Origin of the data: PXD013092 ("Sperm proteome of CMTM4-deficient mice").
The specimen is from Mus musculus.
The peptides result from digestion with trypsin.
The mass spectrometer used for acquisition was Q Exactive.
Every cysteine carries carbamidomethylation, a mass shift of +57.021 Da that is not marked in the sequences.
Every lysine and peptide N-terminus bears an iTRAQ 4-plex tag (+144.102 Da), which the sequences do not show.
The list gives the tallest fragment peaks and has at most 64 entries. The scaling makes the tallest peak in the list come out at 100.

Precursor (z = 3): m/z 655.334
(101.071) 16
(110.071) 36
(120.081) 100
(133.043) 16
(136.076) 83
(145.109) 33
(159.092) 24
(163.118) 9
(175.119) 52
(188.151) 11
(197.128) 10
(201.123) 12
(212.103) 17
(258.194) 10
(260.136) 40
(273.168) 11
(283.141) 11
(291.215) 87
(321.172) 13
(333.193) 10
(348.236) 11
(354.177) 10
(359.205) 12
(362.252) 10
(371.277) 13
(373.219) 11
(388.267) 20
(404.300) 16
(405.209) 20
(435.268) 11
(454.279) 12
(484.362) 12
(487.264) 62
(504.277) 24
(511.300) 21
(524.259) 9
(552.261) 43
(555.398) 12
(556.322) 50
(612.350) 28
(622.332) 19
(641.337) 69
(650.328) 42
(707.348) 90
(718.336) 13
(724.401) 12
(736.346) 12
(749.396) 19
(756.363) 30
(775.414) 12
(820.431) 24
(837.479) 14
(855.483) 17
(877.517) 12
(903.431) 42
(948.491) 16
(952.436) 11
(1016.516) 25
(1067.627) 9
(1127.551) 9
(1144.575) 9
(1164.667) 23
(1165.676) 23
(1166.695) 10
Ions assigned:
ion	m/z
imm. Q	101.071
imm. H	110.071
imm. F	120.081
imm. Y	136.076
cleaved tag	145.109
y1	175.119
int VT	201.123
b1	260.136
y5++	321.172
b2	373.219
y3	405.209
b3	487.264
y4	504.277
a4	622.332
y5	641.337
b4	650.328
b5	707.348
y6	756.363
b6	820.431
y7	903.431
b7	948.491
y8	1016.516
y9-NH3	1127.551
y9	1144.575
Assignment: DINYGLQLFDHVTER
Reliability: confident, 99%
Next best: none
PTMs: only the fixed ones
Matched intensity: 56%
Cleavages seen: 13 of 14
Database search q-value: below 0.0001
Protein: Hydrocephalus-inducing protein (Hydin, Q80W93)
Position in protein: 1433-1447
Taxon: Mus musculus
Measured neutral mass: 1962.980 Da
Residues the ladder does not order: T13-E14